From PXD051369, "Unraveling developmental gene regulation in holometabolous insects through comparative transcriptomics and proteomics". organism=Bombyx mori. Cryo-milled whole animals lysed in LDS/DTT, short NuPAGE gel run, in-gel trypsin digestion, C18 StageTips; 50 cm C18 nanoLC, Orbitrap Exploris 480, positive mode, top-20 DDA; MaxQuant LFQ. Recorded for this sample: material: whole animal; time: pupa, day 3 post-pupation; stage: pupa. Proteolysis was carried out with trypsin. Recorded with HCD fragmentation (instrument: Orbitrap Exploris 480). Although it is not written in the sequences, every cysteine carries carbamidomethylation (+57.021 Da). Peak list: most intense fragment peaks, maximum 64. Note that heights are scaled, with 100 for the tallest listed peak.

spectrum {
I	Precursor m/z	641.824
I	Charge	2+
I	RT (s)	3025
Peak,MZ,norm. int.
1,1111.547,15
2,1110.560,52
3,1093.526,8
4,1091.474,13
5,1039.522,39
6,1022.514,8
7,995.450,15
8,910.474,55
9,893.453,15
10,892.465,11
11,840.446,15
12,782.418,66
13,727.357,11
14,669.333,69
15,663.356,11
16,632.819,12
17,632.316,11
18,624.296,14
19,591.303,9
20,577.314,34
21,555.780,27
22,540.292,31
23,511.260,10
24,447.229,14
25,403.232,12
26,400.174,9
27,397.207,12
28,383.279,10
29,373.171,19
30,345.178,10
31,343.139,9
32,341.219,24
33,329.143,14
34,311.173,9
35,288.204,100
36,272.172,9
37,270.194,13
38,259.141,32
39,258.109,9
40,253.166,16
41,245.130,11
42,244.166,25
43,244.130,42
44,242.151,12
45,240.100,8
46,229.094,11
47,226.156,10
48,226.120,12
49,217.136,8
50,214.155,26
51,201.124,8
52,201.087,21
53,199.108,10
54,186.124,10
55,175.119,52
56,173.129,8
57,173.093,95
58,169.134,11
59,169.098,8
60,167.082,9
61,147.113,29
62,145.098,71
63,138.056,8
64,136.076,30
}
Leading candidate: TAAEQIEHDLR - near certain
Formula: C53H87N17O20; Calculated mass: 1281.6313 Da; Cleavages seen: 10 of 10; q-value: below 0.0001; Order not fixed by the main ion series: none
Fragment assignments: a2 at 145.098, b2 at 173.093, y1 at 175.119, int. AE at 201.087, int. QI-CO at 214.155, b3-H2O at 226.120, int. EQ-H2O at 240.100, int. QI at 242.151, b3 at 244.130, int. EQ at 258.109, y2-H2O at 270.194, y2 at 288.204, a4 at 345.178, b4 at 373.171, y3 at 403.232, y7-NH3 2+ at 447.229, y8-H2O 2+ at 511.260, y4 at 540.292, y9 2+ at 555.780, y10 2+ at 591.303, p-H2O 2+ at 632.819, y5 at 669.333, y6 at 782.418, y7-H2O at 892.465, y7-NH3 at 893.453, y7 at 910.474, b9 at 995.450, y8 at 1039.522, y9-NH3 at 1093.526, y9 at 1110.560